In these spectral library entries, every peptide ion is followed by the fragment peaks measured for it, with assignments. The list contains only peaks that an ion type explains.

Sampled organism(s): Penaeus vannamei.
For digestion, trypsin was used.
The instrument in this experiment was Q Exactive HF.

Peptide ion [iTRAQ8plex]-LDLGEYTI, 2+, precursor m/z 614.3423
m_z 102.055 I 17.5 annotation imm(E)
m_z 132.102 I 18.6 annotation y1
m_z 136.076 I 100.0 annotation imm(Y)
m_z 215.139 I 8.1 annotation y2-H2O
m_z 233.150 I 35.8 annotation y2
m_z 305.209 I 23.0 annotation intact tag
m_z 378.200 I 6.8 annotation y3-H2O
m_z 390.298 I 11.2 annotation a1
m_z 418.293 I 68.5 annotation b1
m_z 533.322 I 52.3 annotation b2
m_z 646.404 I 19.8 annotation b3
m_z 703.429 I 25.0 annotation b4
m_z 832.470 I 74.6 annotation b5
m_z 995.532 I 13.1 annotation b6
Conf.: secure, 99%

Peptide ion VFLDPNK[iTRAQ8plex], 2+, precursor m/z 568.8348
m_z 219.149 I 100.0 annotation a2
m_z 247.144 I 67.2 annotation b2
m_z 305.209 I 20.9 annotation intact tag
m_z 376.186 I 15.2 annotation int. FLD
m_z 451.316 I 31.1 annotation y1
m_z 548.336 I 5.8 annotation y2-NH3
m_z 565.358 I 17.4 annotation y2
m_z 662.414 I 90.3 annotation y3
m_z 777.438 I 11.9 annotation y4
m_z 890.517 I 6.7 annotation y5
Conf.: secure, 99%

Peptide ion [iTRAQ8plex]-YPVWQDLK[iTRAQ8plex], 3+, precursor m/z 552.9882
m_z 101.071 I 4.9 annotation imm(Q)
m_z 136.075 I 3.5 annotation imm(Y)
m_z 159.091 I 78.2 annotation imm(W)
m_z 169.133 I 6.4 annotation int. PV-CO
m_z 197.128 I 4.3 annotation int. PV
m_z 244.092 I 4.0 annotation int. QD
m_z 305.208 I 12.5 annotation intact tag
m_z 315.144 I 5.7 annotation int. WQ
m_z 383.207 I 2.6 annotation int. PVW
m_z 395.239 I 6.6 annotation y4-H2O 2+
m_z 430.171 I 6.3 annotation int. WQD
m_z 440.276 I 11.6 annotation a1
m_z 451.313 I 45.4 annotation y1
m_z 468.271 I 100.0 annotation b1
m_z 564.398 I 21.9 annotation y2
m_z 565.323 I 7.2 annotation b2
m_z 626.292 I 4.0 annotation int. PVWQD
m_z 636.395 I 10.6 annotation a3
m_z 664.392 I 43.9 annotation b3
m_z 679.424 I 23.2 annotation y3
m_z 789.473 I 3.0 annotation y4-H2O
m_z 790.458 I 11.0 annotation y4-NH3
m_z 807.487 I 6.8 annotation y4
m_z 822.474 I 3.1 annotation a4
m_z 850.473 I 4.4 annotation b4
m_z 993.554 I 4.5 annotation y5
m_z 1093.559 I 3.2 annotation b6
Conf.: secure, 99%

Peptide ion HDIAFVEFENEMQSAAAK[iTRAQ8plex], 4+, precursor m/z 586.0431
m_z 101.072 I 12.5 annotation imm(Q)
m_z 102.055 I 37.2 annotation imm(E)
m_z 104.053 I 19.7 annotation imm(M)
m_z 110.072 I 56.3 annotation imm(H)
m_z 366.179 I 11.1 annotation b3
m_z 437.213 I 29.9 annotation b4
m_z 451.317 I 100.0 annotation y1
m_z 522.356 I 52.7 annotation y2
m_z 584.284 I 57.2 annotation b5
m_z 593.393 I 39.4 annotation y3
m_z 655.359 I 10.8 annotation a6
m_z 664.426 I 13.6 annotation y4
m_z 683.352 I 34.0 annotation b6
m_z 751.465 I 18.4 annotation y5
m_z 812.395 I 34.9 annotation b7
Conf.: secure, 99%